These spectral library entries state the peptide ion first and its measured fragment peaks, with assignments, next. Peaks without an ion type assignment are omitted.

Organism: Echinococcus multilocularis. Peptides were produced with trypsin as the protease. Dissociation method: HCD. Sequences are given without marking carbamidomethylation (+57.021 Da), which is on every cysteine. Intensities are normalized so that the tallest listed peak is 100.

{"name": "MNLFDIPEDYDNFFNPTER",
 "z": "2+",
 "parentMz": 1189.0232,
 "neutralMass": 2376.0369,
 "data": [[175.119, 15, "y1"], [199.108, 4, "int PT"], [200.140, 12, "int NL-CO"], [201.124, 5, "int DI-CO"], [218.097, 4, "a2"], [227.102, 3, "int PE"], [228.134, 15, "int NL"], [229.065, 8, "b2-NH3"], [229.119, 4, "int DI"], [233.165, 5, "int LF-CO"], [246.091, 100, "b2"], [261.159, 6, "int LF"], [263.102, 7, "int FD"], [342.127, 8, "int PED"], [359.175, 57, "b3"], [375.203, 7, "int NLF"], [376.187, 30, "int LFD"], [485.237, 6, "y4-NH3"], [490.229, 18, "int NLFD"], [502.262, 37, "y4"], [599.274, 4, "y5-NH3"], [603.265, 3, "b5-H2O"], [604.241, 15, "b5-NH3"], [616.306, 17, "y5"], [620.220, 7, "int PEDYD"], [621.272, 22, "b5"], [717.328, 4, "b6-NH3"], [763.370, 13, "y6"], [910.435, 8, "y7"], [1007.453, 3, "y8-NH3"], [1024.484, 29, "y8"], [1139.511, 8, "y9"], [1302.576, 18, "y10"], [1417.593, 8, "y11"], [1546.631, 4, "y12"], [1626.676, 5, "y13-NH3"], [1643.696, 73, "y13"]]}
Estimated probability: 0.99

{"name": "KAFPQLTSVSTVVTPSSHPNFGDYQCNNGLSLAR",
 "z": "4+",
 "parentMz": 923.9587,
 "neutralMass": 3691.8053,
 "data": [[347.207, 42, "b3"], [359.240, 19, "y3"], [409.184, 31, "int PSSH"], [428.238, 29, "b8-H2O^2"], [446.272, 63, "y4"], [477.773, 24, "b9-H2O^2"], [559.362, 17, "y5"], [571.817, 33, "b11-H2O^2"], [572.322, 33, "b5"], [616.376, 67, "y6"], [621.356, 25, "b12-H2O^2"], [621.847, 16, "b12-NH3^2"], [685.406, 24, "b6"], [730.419, 59, "y7"], [786.456, 20, "b7"], [844.464, 62, "y8"], [855.472, 37, "b8-H2O"], [873.484, 42, "b8"], [913.405, 23, "y16^2"], [972.554, 38, "b9"], [987.462, 17, "y9-NH3"], [1004.493, 100, "y9"], [1041.588, 20, "b10-H2O"], [1059.594, 16, "b10"], [1108.998, 31, "y20-NH3^2"], [1117.507, 99, "y20^2"], [1132.565, 20, "y10"], [1142.624, 62, "b11-H2O"], [1159.522, 18, "y21-NH3^2"], [1160.636, 33, "b11"], [1168.035, 50, "y21^2"], [1217.563, 57, "y22^2"], [1259.695, 32, "b12"], [1295.612, 37, "y11"], [1467.646, 16, "y13"], [1808.798, 20, "y16-NH3"], [1825.840, 72, "y16"]]}
Estimated probability: 0.99